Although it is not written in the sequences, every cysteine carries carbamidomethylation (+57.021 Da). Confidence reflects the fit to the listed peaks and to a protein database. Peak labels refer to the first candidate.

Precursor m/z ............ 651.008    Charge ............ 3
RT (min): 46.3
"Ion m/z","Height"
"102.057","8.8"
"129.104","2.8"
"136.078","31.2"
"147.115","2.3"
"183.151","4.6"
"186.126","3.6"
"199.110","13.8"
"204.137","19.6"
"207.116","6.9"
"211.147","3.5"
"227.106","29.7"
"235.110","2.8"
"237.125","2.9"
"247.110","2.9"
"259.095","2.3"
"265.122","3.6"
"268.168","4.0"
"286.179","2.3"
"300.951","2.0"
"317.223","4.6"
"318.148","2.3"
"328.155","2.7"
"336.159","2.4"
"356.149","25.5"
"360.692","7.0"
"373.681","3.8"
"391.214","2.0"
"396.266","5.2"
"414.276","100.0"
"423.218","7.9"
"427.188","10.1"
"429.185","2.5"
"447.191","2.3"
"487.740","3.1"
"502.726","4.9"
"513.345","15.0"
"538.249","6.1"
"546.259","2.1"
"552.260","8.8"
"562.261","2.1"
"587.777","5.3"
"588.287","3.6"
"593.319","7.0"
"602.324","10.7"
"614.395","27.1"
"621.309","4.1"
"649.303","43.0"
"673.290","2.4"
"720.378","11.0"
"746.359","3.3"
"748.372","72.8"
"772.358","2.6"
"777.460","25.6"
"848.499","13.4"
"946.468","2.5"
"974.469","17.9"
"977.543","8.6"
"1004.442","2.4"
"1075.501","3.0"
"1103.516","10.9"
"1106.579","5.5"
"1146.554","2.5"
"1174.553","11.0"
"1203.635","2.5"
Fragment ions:
| m/z | ion |
|---|---|
| 102.057 | imm E |
| 129.104 | y1-H2O |
| 136.078 | imm Y |
| 147.115 | y1 |
| 183.151 | int PL-CO |
| 186.126 | y2-H2O |
| 199.110 | int PE-CO |
| 204.137 | y2 |
| 207.116 | a2 |
| 211.147 | int PL |
| 227.106 | int PE |
| 235.110 | b2 |
| 237.125 | int YT-CO |
| 247.110 | int YT-H2O |
| 259.095 | int EE |
| 265.122 | int YT |
| 268.168 | int PLG |
| 317.223 | y3 |
| 318.148 | int AYT-H2O |
| 336.159 | int AYT |
| 356.149 | int PEE |
| 391.214 | b3 |
| 396.266 | y4-H2O |
| 414.276 | y4 |
| 423.218 | b7^2 |
| 427.188 | int PEEA |
| 487.740 | b8^2 |
| 513.345 | y5 |
| 552.260 | b9^2 |
| 587.777 | b10^2 |
| 593.319 | y11-H2O^2 |
| 602.324 | y11^2 |
| 614.395 | y6 |
| 621.309 | a5 |
| 649.303 | b5 |
| 720.378 | a6 |
| 748.372 | b6 |
| 777.460 | y7 |
| 848.499 | y8 |
| 974.469 | b8 |
| 977.543 | y9 |
| 1103.516 | b9 |
| 1106.579 | y10 |
| 1146.554 | a10 |
| 1174.553 | b10 |
| 1203.635 | y11 |
Proposed sequence: SFREEVPEEAYTVPLGK (confident)
Mods: none; Chemical formula: C88H135N21O29; Backbone bonds with an ion: 14 of 16; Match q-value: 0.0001; Organism: Carnobacterium maltaromaticum

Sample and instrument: Sample details: material: bacterial cells; medium: meat simulation medium; time: exponential growth phase. The proteins underwent trypsin digestion. The measurements used Q Exactive HF-X as the mass spectrometer and HCD for fragmentation.